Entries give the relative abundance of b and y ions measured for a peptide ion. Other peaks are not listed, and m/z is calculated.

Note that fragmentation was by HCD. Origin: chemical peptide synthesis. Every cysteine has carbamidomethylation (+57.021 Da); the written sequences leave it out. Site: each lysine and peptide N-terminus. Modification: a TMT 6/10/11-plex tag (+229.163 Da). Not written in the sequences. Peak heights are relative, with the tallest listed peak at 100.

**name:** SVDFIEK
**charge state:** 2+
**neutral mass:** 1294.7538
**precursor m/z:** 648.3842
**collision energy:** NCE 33
ProductMz rel. int. Ion
-----------------------------
317.202   47        b1
376.276   56        y1
416.271   23        b2
505.318   34        y2
531.298   100       b3
618.402   18        y3
678.366   27        b4
765.471   46        y4
791.450   16        b5
880.498   17        y5
920.493   13        b6
979.566   8         y6
//

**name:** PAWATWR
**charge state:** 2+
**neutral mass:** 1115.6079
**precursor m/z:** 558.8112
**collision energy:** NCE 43
ProductMz rel. int. Ion
-----------------------------
175.119   100       y1
327.223   2         b1
361.198   14        y2
398.260   54        b2
462.246   8         y3
533.283   13        y4
584.339   48        b3
655.377   43        b4
719.362   11        y5
756.424   23        b5
790.399   11        y6
//

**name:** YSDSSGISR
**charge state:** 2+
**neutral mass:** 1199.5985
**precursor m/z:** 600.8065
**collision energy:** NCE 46
ProductMz rel. int. Ion
-----------------------------
175.119   100       y1
262.151   12        y2
393.234   23        b1
432.257   6         y4
480.266   12        b2
519.289   5         y5
595.292   51        b3
606.321   65        y6
682.325   21        b4
721.348   6         y7
769.357   19        b5
808.380   20        y8
826.378   44        b6
//

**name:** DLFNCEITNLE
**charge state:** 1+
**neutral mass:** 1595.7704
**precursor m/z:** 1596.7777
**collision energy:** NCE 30
ProductMz rel. int. Ion
-----------------------------
345.197   22        b1
458.281   20        b2
605.350   22        b3
719.393   26        b4
879.423   26        b5
1008.466  98        b6
1121.550  100       b7
1222.598  51        b8
1336.641  65        b9
1449.724  56        b10
//

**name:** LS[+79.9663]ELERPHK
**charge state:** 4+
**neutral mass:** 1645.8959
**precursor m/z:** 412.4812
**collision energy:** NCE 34
ProductMz rel. int. Ion
-----------------------------
256.168   1         y4^3
257.171   35        y2^2
305.697   11        y3^2
336.877   10        y6^3
343.254   15        b1
376.276   32        y1
383.748   29        y4^2
448.269   100       y5^2
504.811   45        y6^2
513.335   15        y2
569.333   2         y7^2
610.387   12        y3
//

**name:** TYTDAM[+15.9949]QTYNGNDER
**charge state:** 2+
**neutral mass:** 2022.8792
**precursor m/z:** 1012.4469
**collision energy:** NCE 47
ProductMz rel. int. Ion
-----------------------------
175.119   54        y1
304.162   100       y2
331.218   41        b1
419.188   3         y3
494.281   14        b2
533.231   3         y4
590.253   6         y5
595.329   7         b3
704.296   2         y6
710.356   47        b4
781.393   13        b5
867.359   7         y7
968.407   2         y8
//

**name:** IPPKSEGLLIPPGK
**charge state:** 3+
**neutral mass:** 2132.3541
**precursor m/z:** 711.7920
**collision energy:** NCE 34
ProductMz rel. int. Ion
-----------------------------
265.679   7         y3^2
314.205   32        y4^2
343.254   44        b1
376.276   3         y1
433.297   6         y2
440.307   1         b2
447.812   1         b4^2
530.350   18        y3
555.850   5         b6^2
584.361   5         b7^2
627.403   100       y4
640.903   23        b8^2
697.445   55        b9^2
740.487   10        y5
753.987   49        b10^2
847.534   2         y12^2
853.571   1         y6
896.061   29        y13^2
1023.676  1         y8
1393.882  1         b9
1506.966  1         b10
//

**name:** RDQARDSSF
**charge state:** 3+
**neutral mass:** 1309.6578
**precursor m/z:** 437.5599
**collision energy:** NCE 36
ProductMz rel. int. Ion
-----------------------------
166.086   100       y1
193.639   14        b1^2
251.153   56        b2^2
253.118   16        y2
315.182   10        b3^2
350.701   12        b4^2
386.271   4         b1
428.751   6         b5^2
486.265   12        b6^2
501.298   20        b2
529.781   14        b7^2
611.278   6         y5
682.315   10        y6
700.394   6         b4
810.374   26        y7
925.401   14        y8
//